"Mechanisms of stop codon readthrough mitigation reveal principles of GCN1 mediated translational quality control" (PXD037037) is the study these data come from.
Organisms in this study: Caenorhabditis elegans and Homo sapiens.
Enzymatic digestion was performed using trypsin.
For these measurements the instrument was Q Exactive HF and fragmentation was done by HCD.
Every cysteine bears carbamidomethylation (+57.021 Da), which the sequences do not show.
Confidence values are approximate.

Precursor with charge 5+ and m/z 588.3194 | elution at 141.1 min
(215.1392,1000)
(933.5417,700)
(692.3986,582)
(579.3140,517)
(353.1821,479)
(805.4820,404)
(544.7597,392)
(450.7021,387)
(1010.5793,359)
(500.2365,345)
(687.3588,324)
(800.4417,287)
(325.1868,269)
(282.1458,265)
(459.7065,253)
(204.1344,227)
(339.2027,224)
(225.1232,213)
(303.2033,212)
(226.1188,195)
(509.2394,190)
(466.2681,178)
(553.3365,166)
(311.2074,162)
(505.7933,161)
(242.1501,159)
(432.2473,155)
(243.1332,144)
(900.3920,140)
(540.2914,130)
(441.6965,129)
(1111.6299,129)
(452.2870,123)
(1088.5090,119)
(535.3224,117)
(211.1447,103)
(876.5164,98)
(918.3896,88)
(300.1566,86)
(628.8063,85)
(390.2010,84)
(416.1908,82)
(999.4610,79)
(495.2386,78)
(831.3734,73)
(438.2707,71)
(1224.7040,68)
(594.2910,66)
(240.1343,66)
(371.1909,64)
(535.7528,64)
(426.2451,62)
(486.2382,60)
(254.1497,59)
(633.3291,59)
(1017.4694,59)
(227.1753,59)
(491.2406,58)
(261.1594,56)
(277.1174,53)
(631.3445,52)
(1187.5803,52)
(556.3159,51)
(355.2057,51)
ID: ENHHVDVSVAVSTPAGLITPIIFNAHAK (0.90)
Modified residues: none
Chemical formula: C132H209N37O39
Theoretical neutral mass: 2936.5508 Da
Error: +3.3 ppm
Share of listed intensity explained: 41%
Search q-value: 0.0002
Organism: Caenorhabditis elegans
Neutral mass: 2936.561 Da
Fragment assignments: {"y3": 355.2057, "y4": 426.2451, "y5": 540.2914, "y6": 687.3588, "y7": 800.4417, "y9": 1010.5793, "y9^2+": 505.7933, "y10": 1111.6299, "y10^2+": 556.3159, "y11": 1224.7040, "b7": 831.3734, "b7^2+": 416.1908, "b8^2+": 459.7065, "b9": 1017.4694, "b9^2+": 509.2394, "b10": 1088.5090, "b10^2+": 544.7597, "b11": 1187.5803, "b11^2+": 594.2910, "b8-H2O": 900.3920, "b8-H2O^2+": 450.7021, "b9-H2O": 999.4610, "b9-H2O^2+": 500.2365, "b10-H2O^2+": 535.7528, "b12-H2O^2+": 628.8063, "int PAG": 226.1188, "int AGL": 242.1501, "int PAGL": 339.2027, "int PAGLI": 452.2870, "int PAGLIT": 553.3365}